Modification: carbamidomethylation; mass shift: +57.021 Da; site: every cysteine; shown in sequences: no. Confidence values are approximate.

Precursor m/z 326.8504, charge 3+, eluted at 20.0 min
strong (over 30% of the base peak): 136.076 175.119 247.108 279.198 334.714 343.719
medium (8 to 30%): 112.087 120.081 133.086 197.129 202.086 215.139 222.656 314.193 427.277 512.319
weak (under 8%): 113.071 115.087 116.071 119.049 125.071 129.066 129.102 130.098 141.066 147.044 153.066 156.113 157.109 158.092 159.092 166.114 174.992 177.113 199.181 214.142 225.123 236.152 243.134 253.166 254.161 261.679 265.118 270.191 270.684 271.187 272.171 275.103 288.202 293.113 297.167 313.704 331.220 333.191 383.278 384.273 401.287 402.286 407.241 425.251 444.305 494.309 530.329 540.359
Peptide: EYELLRR, very high
PTMs: none | Precursor mass error: -0.1 ppm | Observed mass: 977.529 Da | Stretches of unproven order: none
What each peak is: imm(Y) (136.076); y1 (175.119); y4(2+) (279.198); y5-18(2+) (334.714); y5(2+) (343.719); y3-17 (427.277); y2-17 (314.193); imm(R-17) (112.087); y3(2+) (222.656); int. EL-28 (215.139); int. ELLR (512.319); a2 (265.118); y6(2+) (425.251); y4-17 (540.359); y1-17 (158.092); y3 (444.305); y3-17(2+) (214.142); y4-17(2+) (270.684); y1-18 (157.109); int. EL (243.134); y2(2+) (166.114); int. LR (270.191); b2 (293.113); y2 (331.220); b2-18 (275.103); int. LLR (383.278); int. EL-18 (225.123)

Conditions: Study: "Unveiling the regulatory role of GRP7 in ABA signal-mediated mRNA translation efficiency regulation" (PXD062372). Material from Arabidopsis thaliana was analysed. Experimental condition: material: seedlings, 3 days old; strain: Col-0; genotype: pACTIN2::FLAG-eL18y transgenic; extract: anti-FLAG immunoprecipitate; method: in-gel digest, nanoLC-MS/MS Q Exactive. The protease here was trypsin. Ion dissociation was performed by HCD.